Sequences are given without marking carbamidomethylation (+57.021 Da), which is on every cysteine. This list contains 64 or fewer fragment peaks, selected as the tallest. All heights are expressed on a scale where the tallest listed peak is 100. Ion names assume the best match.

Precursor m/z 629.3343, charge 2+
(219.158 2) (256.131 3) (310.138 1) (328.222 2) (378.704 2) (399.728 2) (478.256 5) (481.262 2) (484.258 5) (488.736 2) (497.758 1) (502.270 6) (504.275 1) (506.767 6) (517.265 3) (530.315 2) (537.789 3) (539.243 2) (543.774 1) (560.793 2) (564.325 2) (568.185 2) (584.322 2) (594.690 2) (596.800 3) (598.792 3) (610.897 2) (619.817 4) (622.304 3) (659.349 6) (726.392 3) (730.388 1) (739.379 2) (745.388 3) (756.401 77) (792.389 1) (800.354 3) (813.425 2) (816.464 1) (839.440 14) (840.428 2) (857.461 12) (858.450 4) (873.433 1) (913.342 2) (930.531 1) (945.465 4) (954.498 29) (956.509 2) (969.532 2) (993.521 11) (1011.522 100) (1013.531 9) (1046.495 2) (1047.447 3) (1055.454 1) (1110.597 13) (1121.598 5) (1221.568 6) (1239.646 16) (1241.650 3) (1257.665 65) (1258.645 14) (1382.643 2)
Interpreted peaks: {"y9": 1011.522, "y6": 756.401, "parent": 1257.665, "y8": 954.498, "y7-H2O": 839.440, "y10": 1110.597, "y7": 857.461, "y9-H2O": 993.521, "y5": 659.349, "b5": 502.270, "b5-H2O": 484.258, "int GPT": 256.131, "y6(2+)": 378.704, "y7-NH3": 840.428, "y6-NH3": 739.379, "y4": 530.315, "y9-NH3(2+)": 497.758}
Peptide candidates:
1) FVGPTPENLQR, 99%
Formula: C56H88N16O17 | Calculated mass: 1256.6513 Da | Precursor error: +2.2 ppm | Backbone bonds with an ion: 7 of 10 | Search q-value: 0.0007

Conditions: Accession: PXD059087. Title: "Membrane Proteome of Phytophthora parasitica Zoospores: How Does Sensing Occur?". Sample organism: Phytophthora nicotianae. Sample details: material: zoospore cell body membrane fraction; time: zoospore stage; medium: V8 liquid medium, then 2% water agar for 7 days, zoospores released in water; extract: membrane-enriched (Mem-PER), SDS-PAGE gel band in-gel tryptic digest. Proteins were cut into peptides with trypsin. Run on timsTOF Pro.